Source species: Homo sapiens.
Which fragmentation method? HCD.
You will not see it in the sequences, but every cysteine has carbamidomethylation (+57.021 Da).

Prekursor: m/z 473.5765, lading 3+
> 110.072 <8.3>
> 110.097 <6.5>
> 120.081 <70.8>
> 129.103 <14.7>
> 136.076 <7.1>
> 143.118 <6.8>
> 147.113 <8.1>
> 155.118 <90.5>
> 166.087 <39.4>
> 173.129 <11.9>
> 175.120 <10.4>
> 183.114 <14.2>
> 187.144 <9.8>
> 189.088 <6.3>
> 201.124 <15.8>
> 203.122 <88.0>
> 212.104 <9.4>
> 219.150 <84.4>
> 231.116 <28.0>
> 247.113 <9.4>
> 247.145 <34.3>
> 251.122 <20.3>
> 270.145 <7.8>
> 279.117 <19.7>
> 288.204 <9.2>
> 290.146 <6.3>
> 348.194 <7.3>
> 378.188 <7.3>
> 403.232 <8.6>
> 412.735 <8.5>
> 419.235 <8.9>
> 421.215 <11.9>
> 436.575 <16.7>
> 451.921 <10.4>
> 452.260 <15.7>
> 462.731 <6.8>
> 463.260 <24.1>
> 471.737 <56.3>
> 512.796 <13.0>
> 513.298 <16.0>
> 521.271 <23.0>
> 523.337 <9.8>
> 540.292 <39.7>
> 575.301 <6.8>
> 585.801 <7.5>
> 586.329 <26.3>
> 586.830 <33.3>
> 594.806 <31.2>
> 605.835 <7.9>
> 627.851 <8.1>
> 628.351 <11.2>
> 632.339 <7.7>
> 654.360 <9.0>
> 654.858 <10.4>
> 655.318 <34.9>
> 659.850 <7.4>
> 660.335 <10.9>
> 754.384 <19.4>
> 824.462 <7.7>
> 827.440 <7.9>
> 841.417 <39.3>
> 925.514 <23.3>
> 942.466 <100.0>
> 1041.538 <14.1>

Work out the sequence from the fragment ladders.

Precursor: m/z 473.5765; charge: 3+; neutral mass: 1417.708 Da.

Reading the y ions from the C-terminus, with water plus a proton (19.018) as the start:
y2 290.146: +271.128 = a gap, perhaps D + R
y3 403.232: +113.086 = L/I
y4 540.292: +137.060 = H
y5 655.318: +115.026 = D
y6 754.384: +99.066 = V
y7 841.417: +87.033 = S
y8 942.466: +101.049 = T
y9 1041.538: +99.072 = V
Whole peptide (MH+) minus the last y ion: 377.18 = a gap that this step does not resolve

The b-ion series, read from the N-terminus, with a start of 1.007 (one proton):
b2 231.116: +230.109 = a gap, perhaps E + T, or M + V
b3 378.188: +147.072 = F

Together the steps give <230.109>FVTSVDHL<271.128>, with each open stretch written as its mass. Leu and Ile weigh the same, so both are written L.

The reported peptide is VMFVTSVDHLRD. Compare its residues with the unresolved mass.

VM accounts for the 230.109 gap (calc. 230.109).
RD accounts for the 271.128 gap (calc. 271.128).
Total: 1417.702 Da calculated, 1417.708 Da from the precursor.

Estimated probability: 99%
Annotated peaks: [(110.07, "immonium H"), (120.08, "immonium F"), (173.13, "internal-VT-CO"), (183.11, "internal-VT-H2O"), (189.09, "internal-TS"), (201.12, "internal-VT"), (203.12, "a2"), (219.15, "internal-FV-CO"), (231.12, "b2"), (247.15, "internal-FV"), (251.12, "internal-MF-CO"), (279.12, "internal-MF"), (290.15, "y2"), (348.19, "internal-FVT"), (378.19, "b3"), (403.23, "y3"), (421.22, "y7^2"), (462.73, "y8-H2O^2"), (471.74, "y8^2"), (521.27, "y9^2"), (540.29, "y4"), (585.80, "y10-H2O^2"), (594.81, "y10^2"), (655.32, "y5"), (660.34, "y11^2"), (754.38, "y6"), (841.42, "y7"), (942.47, "y8"), (1041.54, "y9")]